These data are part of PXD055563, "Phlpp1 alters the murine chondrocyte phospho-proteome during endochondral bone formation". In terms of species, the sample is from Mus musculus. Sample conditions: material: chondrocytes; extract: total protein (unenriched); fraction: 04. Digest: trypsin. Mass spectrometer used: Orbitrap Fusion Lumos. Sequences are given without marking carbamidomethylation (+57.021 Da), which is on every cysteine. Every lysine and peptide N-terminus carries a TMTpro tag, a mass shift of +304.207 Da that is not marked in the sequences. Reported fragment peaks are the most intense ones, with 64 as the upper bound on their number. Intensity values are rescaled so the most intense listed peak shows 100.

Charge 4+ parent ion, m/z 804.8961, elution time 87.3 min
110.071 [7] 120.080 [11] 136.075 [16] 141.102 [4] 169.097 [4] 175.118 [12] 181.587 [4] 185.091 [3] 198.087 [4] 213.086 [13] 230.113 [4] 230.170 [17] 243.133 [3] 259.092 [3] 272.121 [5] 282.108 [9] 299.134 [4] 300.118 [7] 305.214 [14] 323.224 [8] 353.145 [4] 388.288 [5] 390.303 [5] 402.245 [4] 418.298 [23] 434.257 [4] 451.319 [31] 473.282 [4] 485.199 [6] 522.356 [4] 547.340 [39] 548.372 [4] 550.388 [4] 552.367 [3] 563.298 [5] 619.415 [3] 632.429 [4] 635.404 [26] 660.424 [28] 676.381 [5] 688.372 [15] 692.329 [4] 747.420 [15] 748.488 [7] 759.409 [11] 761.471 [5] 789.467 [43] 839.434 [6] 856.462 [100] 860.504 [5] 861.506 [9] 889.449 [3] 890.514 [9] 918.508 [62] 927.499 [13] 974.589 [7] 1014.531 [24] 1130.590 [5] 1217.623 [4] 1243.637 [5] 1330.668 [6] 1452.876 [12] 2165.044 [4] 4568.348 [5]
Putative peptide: LELEEPDSANSSFYSTQSAPASQANLR
Confidence: secure
Molecular formula: C131[13C]7H215N35[15N]2O51
Theoretical neutral mass: 3215.5543 Da
Share of listed intensity explained: 71%
Protein match: Nuclear mitotic apparatus protein 1 (Numa1, E9Q7G0)
Location: 1805-1831
Taxon: Mus musculus
Measured neutral mass: 3215.555 Da
Order not fixed by the main ion series: P6-D7, A9-Y14, T16-Q17, S22-Q23, N25-L26
Marked peaks:
120.080: imm. F
136.075: imm. Y
141.102: internal-AP-CO
169.097: internal-AP
175.118: y1
185.091: internal-PD-CO
213.086: internal-PD
230.113: internal-TQ
243.133: internal-EL
259.092: internal-EE
282.108: internal-PDS-H2O
300.118: internal-PDS
305.214: tag ion
390.303: a1
402.245: y3
418.298: b1
473.282: y4
485.199: internal-SSFY
547.340: b2
632.429: a3
660.424: b3
688.372: y6
759.409: y7
761.471: a4
789.467: b4
839.434: y8-NH3
856.462: y8
890.514: a5
918.508: b5
927.499: y9
1014.531: y10
1130.590: b7
1217.623: b8
1243.637: y12
1330.668: y13